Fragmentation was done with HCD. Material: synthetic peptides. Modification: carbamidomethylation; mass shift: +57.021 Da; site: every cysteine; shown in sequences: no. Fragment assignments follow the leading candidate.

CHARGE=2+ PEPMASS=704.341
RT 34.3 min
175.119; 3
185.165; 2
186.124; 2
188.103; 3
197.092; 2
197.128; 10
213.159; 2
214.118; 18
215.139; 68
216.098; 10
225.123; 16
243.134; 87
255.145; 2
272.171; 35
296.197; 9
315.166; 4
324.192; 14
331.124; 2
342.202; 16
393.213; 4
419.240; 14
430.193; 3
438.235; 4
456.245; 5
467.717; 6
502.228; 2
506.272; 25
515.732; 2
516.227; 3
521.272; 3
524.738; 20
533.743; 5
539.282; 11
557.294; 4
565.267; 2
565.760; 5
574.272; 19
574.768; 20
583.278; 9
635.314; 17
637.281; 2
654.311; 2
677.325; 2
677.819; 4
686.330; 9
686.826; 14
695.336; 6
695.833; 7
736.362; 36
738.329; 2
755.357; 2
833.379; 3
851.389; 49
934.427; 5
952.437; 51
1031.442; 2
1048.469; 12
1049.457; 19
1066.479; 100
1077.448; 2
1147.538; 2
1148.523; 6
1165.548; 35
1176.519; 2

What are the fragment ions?
175.12 is y(1); 272.17 is y(2); 419.24 is y(3); 506.27 is y(4); 635.31 is y(5); 736.36 is y(6); 851.39 is y(7); 952.44 is y(8); 1066.48 is y(9); 533.74 is y(9)(2+); 1165.55 is y(10); 583.28 is y(10)(2+); 243.13 is b(2); 342.20 is b(3); 456.25 is b(4); 557.29 is b(5); 255.15 is y(2)-NH3; 833.38 is y(7)-H2O; 934.43 is y(8)-H2O; 467.72 is y(8)-H2O(2+); 1048.47 is y(9)-H2O; 1049.46 is y(9)-NH3; 524.74 is y(9)-H2O(2+); 1147.54 is y(10)-H2O; 1148.52 is y(10)-NH3; 574.27 is y(10)-H2O(2+); 574.77 is y(10)-NH3(2+); 225.12 is b(2)-H2O; 324.19 is b(3)-H2O; 438.24 is b(4)-H2O; 539.28 is b(5)-H2O; 654.31 is b(6)-H2O; 755.36 is b(7)-H2O; 215.14 is a(2); 695.34 is parent-H2O(2+); 695.83 is parent-NH3(2+); 185.17 is int. LV-CO; 186.12 is int. VN-CO; 188.10 is int. NT-CO; 213.16 is int. LV; 214.12 is int. VN; 216.10 is int. NT; 315.17 is int. VNT; 331.12 is int. NTD; 430.19 is int. VNTD

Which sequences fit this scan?
ELVNTDTESFPR (confident, 99%)

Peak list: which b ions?
b2, b3, b4 and b5.

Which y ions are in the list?
y1, y2, y3, y4, y5, y6, y7, y8, y9 and y10.